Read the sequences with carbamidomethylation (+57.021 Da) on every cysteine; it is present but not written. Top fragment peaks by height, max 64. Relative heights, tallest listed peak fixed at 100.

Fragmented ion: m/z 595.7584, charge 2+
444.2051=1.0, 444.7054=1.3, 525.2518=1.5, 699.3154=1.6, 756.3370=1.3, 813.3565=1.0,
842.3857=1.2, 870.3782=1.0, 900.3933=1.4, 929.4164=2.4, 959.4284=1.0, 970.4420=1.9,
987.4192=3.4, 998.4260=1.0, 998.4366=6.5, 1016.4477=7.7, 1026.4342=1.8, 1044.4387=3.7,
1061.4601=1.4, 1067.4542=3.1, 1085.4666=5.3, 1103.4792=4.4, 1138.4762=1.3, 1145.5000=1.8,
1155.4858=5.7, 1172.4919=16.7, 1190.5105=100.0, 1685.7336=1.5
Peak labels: b7 at 699.3154, b8 at 756.3370, y9 at 842.3857, b10 at 900.3933, y10 at 929.4164, a11 at 959.4284, b11 at 987.4192, y11-H2O at 998.4366, y11 at 1016.4477, b12-H2O at 1026.4342, b12 at 1044.4387, y12-H2O at 1085.4666, y12 at 1103.4792, precursor at 1190.5105
Putative IDs:
#1 SSSSGRHGSGSGQ | 99%
Modifications: none
Calculated monoisotopic mass: 1189.5072 Da
Mass error: -4.1 ppm
Share of listed intensity explained: 78%
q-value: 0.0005
From protein: Hornerin (HRNR, Q86YZ3)
Taxon: Homo sapiens
Specificity: one end was not made by the enzyme
Residues the ladder does not order: G5-H7, S9-G10

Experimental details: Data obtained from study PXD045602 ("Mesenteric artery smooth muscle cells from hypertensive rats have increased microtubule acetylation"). The sample comes from Rattus norvegicus. The study asks whether microtubule acetylation in mesenteric artery smooth muscle is altered in spontaneously hypertensive rats compared with normotensive rats. Mesenteric arteries were immunoprecipitated with anti-acetylated tubulin antibodies and analysed by mass spectrometry. Functional tests used the HDAC-6 inhibitor tubacin. Experimental condition: material: mesenteric artery; extract: anti-acetylated tubulin immunoprecipitation, trypsin and Glu-C digest. Proteolysis: trypsin. MS used: timsTOF Pro. Where isotope peaks gave a fragment's charge, it was converted to its singly charged m/z.